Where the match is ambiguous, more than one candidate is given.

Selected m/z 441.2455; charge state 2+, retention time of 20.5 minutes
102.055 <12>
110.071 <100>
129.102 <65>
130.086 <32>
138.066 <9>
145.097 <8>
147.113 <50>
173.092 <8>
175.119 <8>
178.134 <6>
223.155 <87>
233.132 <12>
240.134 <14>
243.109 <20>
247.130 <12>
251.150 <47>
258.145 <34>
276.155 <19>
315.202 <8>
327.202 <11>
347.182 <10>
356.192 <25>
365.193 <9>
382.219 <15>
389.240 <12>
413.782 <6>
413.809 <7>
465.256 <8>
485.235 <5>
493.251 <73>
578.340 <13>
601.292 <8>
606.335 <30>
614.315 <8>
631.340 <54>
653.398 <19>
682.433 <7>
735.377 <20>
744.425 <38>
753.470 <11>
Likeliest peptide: HINQIEK
ID confidence: almost certain, 99%
Could also be: none
Formula: C38H64N12O12; Theoretical neutral mass: 880.4767 Da; Error: -0.2 ppm; Matched intensity: 83%; Backbone bonds with an ion: 6 of 6; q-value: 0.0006
Explained peaks: Imm-H (110.071) | a2 (223.155) | b4 (493.251) | y1-H2O (129.102) | y5 (631.340) | y1 (147.113) | b2 (251.150) | y6 (744.425) | y2-H2O (258.145) | y1-NH3 (130.086) | b5 (606.335) | int. INQ (356.192) | b6 (735.377) | int. NQ (243.109) | y2 (276.155) | a5 (578.340) | Imm-E (102.055) | b4^2 (247.130) | y3 (389.240) | b3-H2O (347.182) | b3 (365.193) | a4 (465.256) | y5-NH3 (614.315) | int. NQIE (485.235)

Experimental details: Protease for the digest: trypsin. Measurements were performed with Q Exactive HF as the instrument.